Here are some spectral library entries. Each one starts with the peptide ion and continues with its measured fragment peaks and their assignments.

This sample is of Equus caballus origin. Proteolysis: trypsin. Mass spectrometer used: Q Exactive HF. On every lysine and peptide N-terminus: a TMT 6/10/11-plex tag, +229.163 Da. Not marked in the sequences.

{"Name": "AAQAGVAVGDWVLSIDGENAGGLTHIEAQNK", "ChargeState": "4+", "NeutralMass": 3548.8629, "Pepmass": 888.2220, "mz": [110.072,132.081,143.118,159.092,171.113,173.129,201.123,230.170,258.160,272.124,274.118,286.155,286.173,302.114,314.684,341.125,343.161,350.221,359.135,364.219,372.244,376.276,399.737,430.209,449.272,458.203,490.319,500.303,534.804,571.340,585.327,618.377,628.333,628.362,689.414,698.891,699.435,727.430,734.409,791.431,798.467,818.457,875.953,884.463,897.536,931.541,932.972,933.466,941.976,954.557,998.519,1033.527,1042.034,1068.599,1069.585,1090.069,1098.577,1169.648,1225.676,1255.665,1339.754,1354.733,1396.776,1467.813], "RelativeIntensity": [4,6,4,100,5,5,5,16,5,7,4,3,3,5,8,4,10,5,9,23,4,12,30,4,12,6,13,10,6,10,3,11,9,29,19,6,6,43,6,9,53,35,3,17,24,21,3,5,19,7,7,5,13,20,72,4,9,14,3,8,3,4,9,5], "assignment": ["Imm-H","","int(VA-CO)","Imm-W","int(VA)","int(LS-CO)","int(LS)","intact tag","int(WV-CO)","int(VGD)","int(DW-CO)","int(WV)","","int(DW)","","","int(AVGD)","","int(GDW)","","b2","y1","","","","int(VGDW)","y2","b3","y7(2+)","b4","y8(2+)","y3","","b5","y4","y11(2+)","a6","b6","y12(2+)","y13(2+)","b7","y5","y15-NH3(2+)","y15(2+)","b8","y6","y16-H2O(2+)","y16-NH3(2+)","y16(2+)","b9","y17(2+)","y18-NH3(2+)","y18(2+)","y7","b10","y19-NH3(2+)","y19(2+)","y8","","b11","y10","b12","y11","b13"]}
Conf.: confident

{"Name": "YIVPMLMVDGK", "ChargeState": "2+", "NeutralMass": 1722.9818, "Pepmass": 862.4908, "mz": [110.072,120.081,136.076,169.133,173.150,175.119,176.160,181.072,183.149,188.159,197.128,211.144,212.102,229.100,230.170,248.181,315.259,329.239,342.185,343.254,349.243,361.210,365.239,376.275,377.238,393.233,433.297,446.299,473.225,473.328,474.294,478.322,489.360,490.322,505.334,506.317,548.324,577.390,605.386,621.363,647.392,650.347,656.298,664.387,666.376,692.401,749.419,756.464,778.435,833.479,834.512,891.516,946.563,962.567,1039.597,1119.610,1218.686,1291.697,1331.763,1348.790,1566.876,1567.877,1568.882,1570.888], "RelativeIntensity": [21,8,6,3,4,6,4,4,4,6,4,5,3,5,100,37,4,3,8,8,4,8,15,19,7,56,53,3,5,15,7,15,4,4,4,64,13,8,40,6,9,3,4,3,3,10,26,11,8,6,5,4,4,5,4,38,5,3,4,6,6,8,8,5], "assignment": ["","","Imm-Y","int(VP-CO)","","","","","","","int(VP)","","","int(PM)","intact tag","","","","int(PML)","","","","a1","y1","","b1","y2","","int(PMLM)","","","a2","","","","b2","y3","a3","b3","","y4","","","","","","","","y5","b5","","y6","b6","","","y8","y9","b9","y10","","","","",""]}
Conf.: confident

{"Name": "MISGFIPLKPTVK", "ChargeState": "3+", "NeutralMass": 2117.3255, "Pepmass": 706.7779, "mz": [120.081,136.076,157.133,173.150,175.119,175.156,188.160,229.167,230.170,248.181,292.129,303.002,313.243,333.216,343.254,361.210,376.276,377.218,405.213,446.300,474.295,475.345,499.345,515.855,517.320,540.408,561.327,563.339,568.402,576.391,618.349,620.424,620.923,635.379,655.434,672.442,673.444,677.465,709.453,723.451,737.422,765.417,779.512,823.030,843.516,850.507,865.571,878.501,879.570,914.506,945.089,972.606,980.609,981.609,1030.700,1082.714,1083.713,1084.713,1088.641,1105.666,1240.839,1288.775,1289.775,1806.080], "RelativeIntensity": [10,3,3,3,6,6,8,4,100,7,4,4,4,12,3,33,24,3,3,4,14,8,3,9,3,4,6,4,10,6,17,3,34,8,4,4,75,4,10,23,13,44,3,5,2,3,4,39,4,4,3,5,11,27,7,5,6,12,5,3,18,3,3,3], "assignment": ["Imm-F","","","","","","","","intact tag","","int(SGF)","","","a1","","b1","y1","","int(ISGF)","a2","b2","y2","","y5(2+)","","","b3","","int(PLK)","y3","b4","","y7(2+)","","y4-H2O","","y4","y8(2+)","","b9(2+)","a5","b5","y10(2+)","y11(2+)","","a6","int(PLKPTV)","b6","y12(2+)","","","","","","y5","","","","b8","","y7","","",""]}
Conf.: confident

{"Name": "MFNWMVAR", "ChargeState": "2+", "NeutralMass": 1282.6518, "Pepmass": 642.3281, "mz": [112.087,114.066,115.087,116.071,120.081,158.092,159.092,171.113,173.150,175.119,176.159,186.124,186.152,188.160,203.122,229.130,229.167,230.170,246.156,262.118,290.132,301.130,315.259,318.126,328.197,333.215,345.224,361.211,382.194,396.191,442.323,448.198,476.265,480.284,486.213,508.280,579.239,594.328,621.321,622.322,633.823,662.343,681.275,759.361,776.386,780.405,808.401,810.382,842.491,911.446,923.456,926.582,939.441,941.561,1010.517,1038.513,1054.495,1111.517,1125.534,1125.679,1126.531,1126.680,1128.542,1128.696], "RelativeIntensity": [11,8,5,10,8,18,53,6,5,100,4,4,4,7,3,17,5,73,11,9,4,6,5,6,7,18,7,27,4,4,4,8,8,4,4,16,4,7,4,65,3,9,5,3,12,21,57,4,7,7,30,3,31,4,4,10,14,5,20,3,57,6,41,4], "assignment": ["Imm-R-NH3","","","","Imm-F","y1-NH3","Imm-W","int(VA)","","y1","","","","","","y2-NH3","","intact tag","y2","int(FN)","int(WM-CO)","int(NW)","","int(WM)","y3-NH3","a1","y3","b1","","","","int(FNW)","y4","a2","","b2","int(FNWM)","a3","","b3","prec-NH3(2+)","y5","","y6-NH3","y6","a4","b4","","","a5","y7","","b5","","a6","b6","","","","","","","",""]}
Conf.: confident

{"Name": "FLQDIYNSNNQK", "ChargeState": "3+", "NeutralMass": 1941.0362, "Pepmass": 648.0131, "mz": [110.072,119.049,120.081,136.076,159.113,173.150,176.160,188.159,201.123,202.082,213.087,213.239,229.154,230.170,247.197,248.181,264.158,278.113,288.203,310.140,313.243,330.270,343.254,376.276,377.238,386.260,420.244,447.313,457.175,457.297,477.323,487.308,489.360,490.322,504.334,518.350,540.970,542.385,570.381,601.351,606.346,609.338,618.379,631.434,665.881,675.460,722.421,732.420,733.408,749.368,755.404,761.922,802.426,818.495,819.453,820.404,821.405,846.492,865.977,879.516,900.492,916.466,933.495,1009.555], "RelativeIntensity": [5,4,22,57,5,4,6,5,5,5,6,10,5,76,29,7,7,5,5,6,5,3,3,53,15,4,67,10,7,8,7,8,14,17,13,12,4,5,19,5,6,5,21,8,6,6,4,6,100,3,3,4,5,4,6,4,5,21,4,6,4,5,5,6], "assignment": ["","","Imm-F","Imm-Y","","","","","","int(NS)","","","","intact tag","","","","int(YN)","","","","","","y1","b1","","","","","","","y2-NH3","","b2","y2","","","","","b3-NH3","","","b3","","","","","y4","b4","","","","y5-NH3","a5","y5","","","b5","","","","y6-NH3","y6","b6"]}
Conf.: confident